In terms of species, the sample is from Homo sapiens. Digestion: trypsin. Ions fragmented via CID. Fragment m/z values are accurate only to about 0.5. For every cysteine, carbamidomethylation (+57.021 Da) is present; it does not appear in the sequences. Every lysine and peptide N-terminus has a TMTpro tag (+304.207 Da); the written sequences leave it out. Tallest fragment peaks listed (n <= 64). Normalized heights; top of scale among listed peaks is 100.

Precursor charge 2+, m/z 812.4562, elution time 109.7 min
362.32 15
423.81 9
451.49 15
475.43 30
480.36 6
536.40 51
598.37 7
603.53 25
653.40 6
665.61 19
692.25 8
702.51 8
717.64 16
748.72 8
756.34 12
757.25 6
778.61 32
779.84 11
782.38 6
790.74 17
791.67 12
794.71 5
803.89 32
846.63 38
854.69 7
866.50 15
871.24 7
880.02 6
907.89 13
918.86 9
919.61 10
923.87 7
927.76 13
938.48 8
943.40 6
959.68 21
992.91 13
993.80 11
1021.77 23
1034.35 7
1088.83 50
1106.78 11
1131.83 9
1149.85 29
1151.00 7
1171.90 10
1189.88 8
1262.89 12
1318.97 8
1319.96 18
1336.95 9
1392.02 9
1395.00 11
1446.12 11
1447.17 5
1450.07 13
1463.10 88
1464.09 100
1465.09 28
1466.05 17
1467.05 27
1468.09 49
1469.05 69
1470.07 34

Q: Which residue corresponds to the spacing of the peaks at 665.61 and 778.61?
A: The difference is 113.00, which corresponds to leucine or isoleucine (L/I), residue mass 113.08.

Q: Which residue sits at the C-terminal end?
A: The residue is arginine (R).

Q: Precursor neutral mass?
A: 1622.898 Da, i.e. (m/z − 1.00728) × 2.

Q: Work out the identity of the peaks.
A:
ion	m/z
y4	536.40
y5	665.61
y6	778.61
y8	1021.77
y9	1149.85
y10	1262.89
b1	362.32
b2	475.43
b3	603.53
b4	717.64
b5	846.63
b6	959.68
b7	1088.83
b8	1189.88
b9	1336.95
b10	1450.07
y9-H2O	1131.83
b8-H2O	1171.90
b9-H2O	1318.97
b9-NH3	1319.96
prec-H2O^2	803.89
y9 M+1	1151.00

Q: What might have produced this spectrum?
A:
1. GIQNEIETFLR | 0.99

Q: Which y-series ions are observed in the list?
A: y4, y5, y6, y8, y9 and y10.

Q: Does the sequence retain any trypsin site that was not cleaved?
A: There are none.

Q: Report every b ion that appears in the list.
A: b1, b2, b3, b4, b5, b6, b7, b8, b9 and b10.